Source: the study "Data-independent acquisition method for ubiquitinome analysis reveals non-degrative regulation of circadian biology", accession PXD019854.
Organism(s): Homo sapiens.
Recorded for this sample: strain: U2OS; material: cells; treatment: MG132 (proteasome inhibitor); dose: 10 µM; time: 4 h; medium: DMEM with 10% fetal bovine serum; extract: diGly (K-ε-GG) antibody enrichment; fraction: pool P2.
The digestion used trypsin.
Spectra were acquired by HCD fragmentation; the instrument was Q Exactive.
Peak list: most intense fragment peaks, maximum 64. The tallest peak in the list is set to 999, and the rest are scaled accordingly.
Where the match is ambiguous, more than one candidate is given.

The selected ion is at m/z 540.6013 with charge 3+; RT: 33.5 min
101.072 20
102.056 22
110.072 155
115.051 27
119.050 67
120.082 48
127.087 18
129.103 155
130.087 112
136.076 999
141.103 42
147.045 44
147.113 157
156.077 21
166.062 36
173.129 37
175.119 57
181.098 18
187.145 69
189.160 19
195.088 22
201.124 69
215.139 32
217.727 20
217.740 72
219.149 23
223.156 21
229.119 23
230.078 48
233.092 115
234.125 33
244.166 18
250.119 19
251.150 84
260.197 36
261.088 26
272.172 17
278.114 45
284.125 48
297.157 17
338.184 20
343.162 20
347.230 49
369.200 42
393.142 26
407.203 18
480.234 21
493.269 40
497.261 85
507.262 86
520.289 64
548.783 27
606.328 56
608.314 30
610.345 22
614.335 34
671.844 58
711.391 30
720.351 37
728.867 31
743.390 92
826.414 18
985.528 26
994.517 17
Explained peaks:
imm E 102.056
imm H 110.072
y1-H2O+ 129.103
y1-NH3+ 130.087
imm Y 136.076
y1+ 147.113
int SI-CO 173.129
int SI 201.124
int DL 229.119
int ND 230.078
a2+ 250.119
y2+ 260.197
b2-NH3+ 261.088
b2+ 278.114
int NDL 343.162
y3+ 347.230
b3+ 393.142
y7++ 493.269
y4+ 507.262
y8-H2O++ 548.783
y5+ 606.328
int EK(gg)HV 608.314
y9++ 614.335
y10++ 671.844
y11-NH3++ 720.351
y11++ 728.867
y6+ 743.390
y7+ 985.528
Top hit: YNDLEK(gg)HVC(cam)SIK
Confidence: almost certain, 99%
Other possibilities: none
PTMs: a diglycine remnant of ubiquitin on K6 and carbamidomethylation on C9 | Chemical formula: C69H110N20O23S | Theoretical neutral mass: 1618.7773 Da | Precursor error: +2.9 ppm | Bond coverage: 10 of 11 | Stretches of unproven order: L4-E5